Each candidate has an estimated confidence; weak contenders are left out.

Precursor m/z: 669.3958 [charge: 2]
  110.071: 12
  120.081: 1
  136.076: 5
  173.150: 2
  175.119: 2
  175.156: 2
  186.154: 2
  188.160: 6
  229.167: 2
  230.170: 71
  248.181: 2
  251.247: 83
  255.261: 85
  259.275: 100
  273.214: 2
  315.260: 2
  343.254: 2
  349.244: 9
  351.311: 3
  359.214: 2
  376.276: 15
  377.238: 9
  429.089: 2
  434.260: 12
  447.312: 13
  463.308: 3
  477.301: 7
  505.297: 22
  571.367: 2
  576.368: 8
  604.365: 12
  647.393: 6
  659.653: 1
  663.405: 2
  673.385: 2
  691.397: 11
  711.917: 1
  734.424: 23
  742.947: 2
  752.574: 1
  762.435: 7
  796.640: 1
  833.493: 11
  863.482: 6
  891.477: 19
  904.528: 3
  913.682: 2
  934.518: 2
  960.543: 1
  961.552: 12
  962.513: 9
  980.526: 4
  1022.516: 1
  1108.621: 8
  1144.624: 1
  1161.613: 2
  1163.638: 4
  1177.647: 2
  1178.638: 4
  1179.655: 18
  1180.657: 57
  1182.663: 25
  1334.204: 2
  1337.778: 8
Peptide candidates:
1. (+229.16)-FGAVSAEAK(+229.16), 0.99
PTMs: a TMT 6/10/11-plex tag on the N-terminus and a TMT 6/10/11-plex tag on K9 | Explained intensity: 39% | Cleavages seen: 8 of 8 | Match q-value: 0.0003 | Protein's organism: Mytilus galloprovincialis | Measured neutral mass: 1336.777 Da | Stretches of unproven order: none
Peak labels:
| m/z | ion |
|---|---|
| 120.081 | imm F |
| 230.170 | cleaved tag |
| 349.244 | a(1) |
| 376.276 | y(1) |
| 377.238 | b(1) |
| 434.260 | b(2) |
| 447.312 | y(2) |
| 477.301 | a(3) |
| 505.297 | b(3) |
| 576.368 | a(4) |
| 604.365 | b(4) |
| 647.393 | y(4) |
| 663.405 | a(5) |
| 673.385 | b(5)-H2O |
| 691.397 | b(5) |
| 734.424 | y(5) |
| 762.435 | b(6) |
| 833.493 | y(6) |
| 863.482 | a(7) |
| 891.477 | b(7) |
| 904.528 | y(7) |
| 934.518 | a(8) |
| 961.552 | y(8) |
| 962.513 | b(8) |
| 1337.778 | precursor |

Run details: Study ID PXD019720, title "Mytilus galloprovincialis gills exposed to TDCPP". Source species: Mytilus galloprovincialis. Conditions of this sample: run type: fraction series; material: gills; mixed conditions: control, solvent control (acetone) and TDCPP 10 µg/L at 7 and 28 days; extract: high pH reversed-phase peptide fraction; fraction: fraction 5. Digested with trypsin. Spectra were acquired on LTQ Orbitrap Elite.